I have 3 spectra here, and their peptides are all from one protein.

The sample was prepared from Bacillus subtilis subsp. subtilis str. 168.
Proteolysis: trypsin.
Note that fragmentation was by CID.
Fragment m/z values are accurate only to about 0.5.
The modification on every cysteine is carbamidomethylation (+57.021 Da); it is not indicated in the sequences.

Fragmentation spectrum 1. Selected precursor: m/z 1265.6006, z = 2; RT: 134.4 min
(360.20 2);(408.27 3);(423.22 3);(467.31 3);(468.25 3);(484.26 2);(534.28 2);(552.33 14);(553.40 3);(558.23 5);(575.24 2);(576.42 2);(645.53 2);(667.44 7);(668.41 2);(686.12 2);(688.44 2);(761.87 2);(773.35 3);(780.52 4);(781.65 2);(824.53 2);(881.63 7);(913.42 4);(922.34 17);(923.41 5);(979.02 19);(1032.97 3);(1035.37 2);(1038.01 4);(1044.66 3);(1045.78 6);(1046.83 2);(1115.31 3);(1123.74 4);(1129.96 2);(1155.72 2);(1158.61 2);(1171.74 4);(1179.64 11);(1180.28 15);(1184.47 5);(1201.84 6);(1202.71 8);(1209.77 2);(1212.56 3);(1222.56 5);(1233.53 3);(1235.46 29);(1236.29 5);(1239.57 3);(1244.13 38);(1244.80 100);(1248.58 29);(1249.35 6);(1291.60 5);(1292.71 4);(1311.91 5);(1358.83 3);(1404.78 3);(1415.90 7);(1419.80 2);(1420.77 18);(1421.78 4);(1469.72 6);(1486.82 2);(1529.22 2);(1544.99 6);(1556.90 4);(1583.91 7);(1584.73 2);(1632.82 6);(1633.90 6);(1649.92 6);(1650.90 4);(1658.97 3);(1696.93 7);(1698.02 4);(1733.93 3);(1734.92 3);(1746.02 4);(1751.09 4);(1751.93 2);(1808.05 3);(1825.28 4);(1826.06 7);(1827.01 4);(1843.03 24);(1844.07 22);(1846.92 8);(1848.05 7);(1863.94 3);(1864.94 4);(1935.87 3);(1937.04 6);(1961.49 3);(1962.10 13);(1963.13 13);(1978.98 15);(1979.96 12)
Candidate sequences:
1. (+43.01)-ELCELPSNWRSAYTLDEYLK, probability 0.90
Fragment matches:
| m/z | ion |
|---|---|
| 1843.03 | y15 |
| 1844.07 | y15 M+1 |
| 922.34 | y15²⁺ |
| 1978.98 | b16 |
| 552.33 | y4 |
| 1963.13 | b16-NH3 M+1 |
| 1962.10 | b16-NH3 |
| 1979.96 | b16 M+1 |
| 1179.64 | y19²⁺ |
| 1846.92 | b15-NH3 |
| 1202.71 | y10 |
| 1826.06 | y15-NH3 |
| 1848.05 | b15-NH3 M+1 |
| 667.44 | y5 |
| 881.63 | y7 |
| 1469.72 | b12-NH3 |
| 1544.99 | y12 |
| 1632.82 | b13-NH3 |
| 1649.92 | b13 |
| 1633.90 | b13-NH3 M+1 |
| 1864.94 | b15 M+1 |
| 1650.90 | b13 M+1 |
| 1746.02 | y14 |
| 780.52 | y6 |
| 1827.01 | y15-NH3 M+1 |
| 1734.92 | b14-NH3 M+1 |
| 1863.94 | b15 |
| 1733.93 | b14-NH3 |
| 1044.66 | y8 |
| 423.22 | y3 |
| 553.40 | y4 M+1 |
| 1658.97 | y13 |
| 1358.83 | y11 |
| 668.41 | y5 M+1 |
| 575.24 | b4 |
| 781.65 | y6 M+1 |
| 1486.82 | b12 |
| 1155.72 | b9-NH3 |
| 688.44 | b5 |

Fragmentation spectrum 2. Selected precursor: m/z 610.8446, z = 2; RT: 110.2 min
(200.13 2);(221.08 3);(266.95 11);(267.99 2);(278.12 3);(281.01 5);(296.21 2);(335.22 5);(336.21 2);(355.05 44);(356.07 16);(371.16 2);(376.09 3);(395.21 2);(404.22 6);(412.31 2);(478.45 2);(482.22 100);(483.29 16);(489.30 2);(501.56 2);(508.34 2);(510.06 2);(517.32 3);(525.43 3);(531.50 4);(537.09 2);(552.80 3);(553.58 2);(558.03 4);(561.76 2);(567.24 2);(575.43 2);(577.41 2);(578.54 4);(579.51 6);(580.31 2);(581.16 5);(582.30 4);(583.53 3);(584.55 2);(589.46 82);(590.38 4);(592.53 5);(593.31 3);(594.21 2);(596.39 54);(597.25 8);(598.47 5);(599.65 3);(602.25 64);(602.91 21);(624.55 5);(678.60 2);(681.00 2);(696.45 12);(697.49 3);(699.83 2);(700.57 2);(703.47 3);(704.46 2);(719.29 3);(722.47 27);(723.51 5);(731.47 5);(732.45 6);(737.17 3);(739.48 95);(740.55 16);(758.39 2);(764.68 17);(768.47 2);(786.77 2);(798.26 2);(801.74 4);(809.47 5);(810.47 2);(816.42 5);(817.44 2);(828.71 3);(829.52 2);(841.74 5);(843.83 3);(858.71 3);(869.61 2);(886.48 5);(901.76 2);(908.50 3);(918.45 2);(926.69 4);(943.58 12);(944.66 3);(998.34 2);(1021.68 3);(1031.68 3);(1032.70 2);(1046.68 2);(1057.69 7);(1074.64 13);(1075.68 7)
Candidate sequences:
1. (+43.01)-RIVLVDFGMK, probability 0.85
Fragment matches:
| m/z | ion |
|---|---|
| 482.22 | y4 |
| 739.48 | b6 |
| 602.25 | p-H2O²⁺ |
| 722.47 | b6-NH3 |
| 740.55 | b6 M+1 |
| 483.29 | y4 M+1 |
| 1074.64 | b9 |
| 943.58 | b8 |
| 696.45 | y6 |
| 1057.69 | b9-NH3 |
| 1075.68 | b9 M+1 |
| 723.51 | b6-NH3 M+1 |
| 809.47 | y7 |
| 624.55 | b5 |
| 335.22 | y3 |
| 886.48 | b7 |
| 525.43 | b4 |
| 908.50 | y8 |
| 944.66 | b8 M+1 |
| 1021.68 | y9 |
| 697.49 | y6 M+1 |
| 278.12 | y2 |
| 508.34 | b4-NH3 |
| 412.31 | b3 |
| 395.21 | b3-NH3 |
| 296.21 | b2-NH3 |
| 810.47 | y7 M+1 |

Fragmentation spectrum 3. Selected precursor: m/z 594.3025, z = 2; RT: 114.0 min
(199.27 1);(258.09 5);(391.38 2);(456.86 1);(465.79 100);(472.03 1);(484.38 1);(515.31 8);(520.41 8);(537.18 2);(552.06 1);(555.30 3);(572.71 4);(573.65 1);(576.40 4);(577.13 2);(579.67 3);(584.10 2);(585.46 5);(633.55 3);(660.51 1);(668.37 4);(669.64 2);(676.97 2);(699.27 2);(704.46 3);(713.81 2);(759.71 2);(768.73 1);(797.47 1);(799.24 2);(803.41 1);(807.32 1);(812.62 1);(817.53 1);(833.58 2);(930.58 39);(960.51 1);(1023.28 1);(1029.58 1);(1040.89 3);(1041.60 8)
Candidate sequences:
1. (+43.01)-DVPEAIEMIK, probability 0.85
Fragment matches:
| m/z | ion |
|---|---|
| 465.79 | y8²⁺ |
| 930.58 | y8 |
| 520.41 | y4 |
| 1041.60 | b9 |
| 515.31 | y9²⁺ |
| 585.46 | p-H2O²⁺ |
| 258.09 | b2 |
| 668.37 | b6 |
| 555.30 | b5 |
| 633.55 | y5 |
| 704.46 | y6 |
| 391.38 | y3 |
| 797.47 | b7 |

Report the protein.
Carbamoyl phosphate synthase pyrimidine-specific small chain (pyrAA, P25993).

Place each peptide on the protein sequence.
ELCELPSNWRSAYTLDEYLK (82-101), RIVLVDFGMK (171-180), DVPEAIEMIK (225-234).

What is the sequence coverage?
They cover 40 of 364 residues (11%).